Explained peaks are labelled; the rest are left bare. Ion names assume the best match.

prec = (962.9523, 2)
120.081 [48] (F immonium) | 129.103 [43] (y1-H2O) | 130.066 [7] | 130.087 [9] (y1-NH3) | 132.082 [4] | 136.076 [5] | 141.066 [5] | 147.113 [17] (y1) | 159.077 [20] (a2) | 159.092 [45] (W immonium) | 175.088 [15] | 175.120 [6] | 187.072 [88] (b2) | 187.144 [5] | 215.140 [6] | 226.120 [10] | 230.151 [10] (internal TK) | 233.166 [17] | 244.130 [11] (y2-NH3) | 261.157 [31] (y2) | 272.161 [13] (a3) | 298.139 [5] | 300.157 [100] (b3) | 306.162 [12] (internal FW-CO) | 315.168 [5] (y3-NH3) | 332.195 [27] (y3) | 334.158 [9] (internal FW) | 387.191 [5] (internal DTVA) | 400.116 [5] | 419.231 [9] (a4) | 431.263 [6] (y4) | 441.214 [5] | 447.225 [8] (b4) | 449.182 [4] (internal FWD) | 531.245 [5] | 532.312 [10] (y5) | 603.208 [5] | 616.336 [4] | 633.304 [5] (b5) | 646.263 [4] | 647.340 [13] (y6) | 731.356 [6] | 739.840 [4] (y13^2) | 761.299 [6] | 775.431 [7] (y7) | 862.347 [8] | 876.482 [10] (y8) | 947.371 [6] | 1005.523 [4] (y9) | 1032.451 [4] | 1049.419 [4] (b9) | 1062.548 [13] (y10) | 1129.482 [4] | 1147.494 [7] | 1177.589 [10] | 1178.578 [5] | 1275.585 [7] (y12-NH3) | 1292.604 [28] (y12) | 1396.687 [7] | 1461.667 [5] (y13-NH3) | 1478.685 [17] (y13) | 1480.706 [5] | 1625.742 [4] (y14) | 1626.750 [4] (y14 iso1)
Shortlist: {"GELFWDN(deam)GETKDTVANK": 0.99}
Elemental formula: C84H125N21O31 | Calculated monoisotopic mass: 1923.8850 Da | Mass error: +2.6 ppm | Share of listed intensity explained: 78% | Stretches of unproven order: G1-E2, D6-N7

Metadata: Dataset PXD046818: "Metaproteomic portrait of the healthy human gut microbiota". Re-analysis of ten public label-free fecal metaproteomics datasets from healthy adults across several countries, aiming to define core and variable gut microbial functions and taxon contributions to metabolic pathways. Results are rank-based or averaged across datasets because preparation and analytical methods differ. Experimental condition: organism: human gut metagenome; material: feces; clinical group: healthy. Protease used: trypsin. The measurements used orbitrap as the mass spectrometer and HCD for fragmentation.